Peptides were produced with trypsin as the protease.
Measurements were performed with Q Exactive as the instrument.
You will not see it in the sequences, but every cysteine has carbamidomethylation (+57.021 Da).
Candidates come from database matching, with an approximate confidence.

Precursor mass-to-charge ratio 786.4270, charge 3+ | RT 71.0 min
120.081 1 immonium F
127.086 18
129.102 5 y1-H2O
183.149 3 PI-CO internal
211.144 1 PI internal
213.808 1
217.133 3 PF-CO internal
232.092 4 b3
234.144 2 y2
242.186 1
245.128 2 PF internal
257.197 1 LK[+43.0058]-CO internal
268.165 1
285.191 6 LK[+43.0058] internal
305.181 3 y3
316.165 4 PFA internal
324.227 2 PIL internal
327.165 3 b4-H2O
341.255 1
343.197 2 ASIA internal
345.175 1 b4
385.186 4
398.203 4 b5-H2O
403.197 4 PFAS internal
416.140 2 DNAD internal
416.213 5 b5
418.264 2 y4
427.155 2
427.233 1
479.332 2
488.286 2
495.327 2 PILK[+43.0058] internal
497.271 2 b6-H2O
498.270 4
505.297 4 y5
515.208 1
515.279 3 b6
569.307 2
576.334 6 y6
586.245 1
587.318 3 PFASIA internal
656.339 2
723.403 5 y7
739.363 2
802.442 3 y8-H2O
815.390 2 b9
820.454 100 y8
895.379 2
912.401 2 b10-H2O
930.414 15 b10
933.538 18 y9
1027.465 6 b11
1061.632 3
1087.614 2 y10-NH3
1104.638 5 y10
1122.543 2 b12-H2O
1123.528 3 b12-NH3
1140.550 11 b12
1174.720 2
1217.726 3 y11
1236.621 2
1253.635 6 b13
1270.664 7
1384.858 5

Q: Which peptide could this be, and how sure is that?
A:
- SGSLAVDNADPILK[+43.0058]IPFASIASK 90%

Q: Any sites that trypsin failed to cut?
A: None present.

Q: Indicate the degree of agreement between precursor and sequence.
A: That is an error of -2.0 ppm, since the calculated m/z is 786.4286.

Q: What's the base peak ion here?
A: What appears at m/z 820.454 is y8, namely the last 8 residues (PFASIASK), charge 1+.

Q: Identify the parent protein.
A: Glycogen debranching enzyme (Agl, F8VPN4), residues 876 to 898.